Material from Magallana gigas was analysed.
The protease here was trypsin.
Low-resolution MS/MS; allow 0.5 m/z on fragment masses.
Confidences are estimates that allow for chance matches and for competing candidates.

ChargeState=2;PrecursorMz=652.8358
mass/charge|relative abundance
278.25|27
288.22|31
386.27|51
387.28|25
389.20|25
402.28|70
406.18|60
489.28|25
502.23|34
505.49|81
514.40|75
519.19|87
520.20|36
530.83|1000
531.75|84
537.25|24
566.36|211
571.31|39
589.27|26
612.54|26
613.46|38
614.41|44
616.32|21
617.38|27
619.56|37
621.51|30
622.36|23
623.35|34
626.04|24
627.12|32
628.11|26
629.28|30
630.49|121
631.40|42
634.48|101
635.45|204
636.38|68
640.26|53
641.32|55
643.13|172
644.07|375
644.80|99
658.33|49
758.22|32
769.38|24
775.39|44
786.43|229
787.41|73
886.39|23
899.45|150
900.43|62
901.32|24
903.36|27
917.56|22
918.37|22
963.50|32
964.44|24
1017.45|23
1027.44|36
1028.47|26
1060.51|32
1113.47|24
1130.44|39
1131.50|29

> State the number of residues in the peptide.
10 residues in total.

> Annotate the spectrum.
278.25	b2+
288.22	y2+
389.20	b3-NH3+
402.28	y3+
406.18	b3+
502.23	b4-NH3+
519.19	b4+
520.20	b4+ M+1
571.31	y9++
629.28	b5-H2O+
641.32	y5-NH3+
644.07	prec-H2O++
644.80	prec-NH3++
658.33	y5+
769.38	y6-NH3+
775.39	b6+
786.43	y6+
787.41	y6+ M+1
886.39	b7-NH3+
899.45	y7+
900.43	y7+ M+1
903.36	b7+
1017.45	b8+
1113.47	b9-NH3+

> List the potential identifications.
YNQLQQQNIR
P(correct): 0.99

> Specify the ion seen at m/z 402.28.
Ion: y3+. m/z: 402.28. Corresponds to the last 3 residues (NIR), charge 1+.

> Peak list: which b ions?
b2, b3, b4, b6, b7 and b8.

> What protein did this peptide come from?
Transmembrane protein 231 (CGI_10017321, K1QNN7), residues 88 to 97.

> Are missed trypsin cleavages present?
None.